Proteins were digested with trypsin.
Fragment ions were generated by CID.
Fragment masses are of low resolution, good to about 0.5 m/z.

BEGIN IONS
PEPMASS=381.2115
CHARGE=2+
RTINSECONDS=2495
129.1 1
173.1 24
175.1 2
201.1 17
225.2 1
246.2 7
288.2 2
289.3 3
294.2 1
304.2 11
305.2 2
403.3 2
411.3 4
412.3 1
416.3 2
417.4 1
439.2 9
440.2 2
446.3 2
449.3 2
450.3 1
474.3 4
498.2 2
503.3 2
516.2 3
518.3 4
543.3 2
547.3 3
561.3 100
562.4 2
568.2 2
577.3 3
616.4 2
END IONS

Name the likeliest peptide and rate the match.
TVSLDAR (0.95)

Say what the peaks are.
173.1 (a2); 201.1 (b2); 246.2 (y2); 474.3 (y4); 498.2 (b5-H2O); 516.2 (b5); 561.3 (y5); 562.4 (y5 isotope)

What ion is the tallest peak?
The peak at m/z 561.3 belongs to y5, i.e. the last 5 residues (SLDAR), charge 1+.

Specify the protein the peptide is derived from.
Penicillin-binding protein 1A (B9G79_17495, A0A1Z3NCN7, Bdellovibrio bacteriovorus), residues 674 to 680.

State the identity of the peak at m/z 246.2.
The ion y2 accounts for m/z 246.2: the last 2 residues (AR), charge 1+.

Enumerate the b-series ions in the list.
b2 and b5.